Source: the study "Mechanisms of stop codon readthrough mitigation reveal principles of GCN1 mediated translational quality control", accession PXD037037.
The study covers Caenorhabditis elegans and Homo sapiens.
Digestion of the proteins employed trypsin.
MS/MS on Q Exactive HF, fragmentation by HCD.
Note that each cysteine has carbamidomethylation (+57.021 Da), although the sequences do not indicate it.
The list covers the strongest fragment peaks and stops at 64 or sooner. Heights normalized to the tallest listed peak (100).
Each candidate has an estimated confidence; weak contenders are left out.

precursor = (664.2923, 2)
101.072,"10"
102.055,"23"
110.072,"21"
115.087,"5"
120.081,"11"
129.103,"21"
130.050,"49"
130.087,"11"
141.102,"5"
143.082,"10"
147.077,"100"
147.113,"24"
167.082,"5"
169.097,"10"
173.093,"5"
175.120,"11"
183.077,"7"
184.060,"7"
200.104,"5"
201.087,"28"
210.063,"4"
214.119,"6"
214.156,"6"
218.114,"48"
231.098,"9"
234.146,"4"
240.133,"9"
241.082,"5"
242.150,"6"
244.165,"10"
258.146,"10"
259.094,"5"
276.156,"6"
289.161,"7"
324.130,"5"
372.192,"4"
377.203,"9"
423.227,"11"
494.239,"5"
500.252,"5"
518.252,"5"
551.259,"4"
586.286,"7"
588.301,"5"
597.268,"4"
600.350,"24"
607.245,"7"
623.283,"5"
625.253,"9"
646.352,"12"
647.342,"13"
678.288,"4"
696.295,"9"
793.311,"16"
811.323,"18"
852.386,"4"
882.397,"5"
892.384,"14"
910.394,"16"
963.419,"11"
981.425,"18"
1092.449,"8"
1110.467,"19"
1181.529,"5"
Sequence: EETGAHADVAEAQ, high
Modified residues: none
Formula: C53H82N16O24
Monoisotopic mass: 1326.5688 Da
Bond coverage: 8 of 12
From protein: Small ribosomal subunit protein uS2 (rps-0, P46769)
Taxon: Caenorhabditis elegans
Order not shown by the fragments: T3-H6
Peaks accounted for:
- Imm-Q, 101.07
- a1+, 102.06
- Imm-H, 110.07
- y1-NH3+, 130.05
- y1+, 147.08
- y2-H2O+, 200.10
- y2-NH3+, 201.09
- y2+, 218.11
- a2+, 231.10
- b2-H2O+, 241.08
- b2+, 259.09
- int HAD, 324.13
- b6-H2O+, 607.25
- b6+, 625.25
- b7-H2O+, 678.29
- b7+, 696.30
- b8-H2O+, 793.31
- b8+, 811.32
- a9+, 882.40
- b9-H2O+, 892.38
- b9+, 910.39
- b10-H2O+, 963.42
- b10+, 981.43
- b11-H2O+, 1092.45
- b11+, 1110.47
- b12+, 1181.53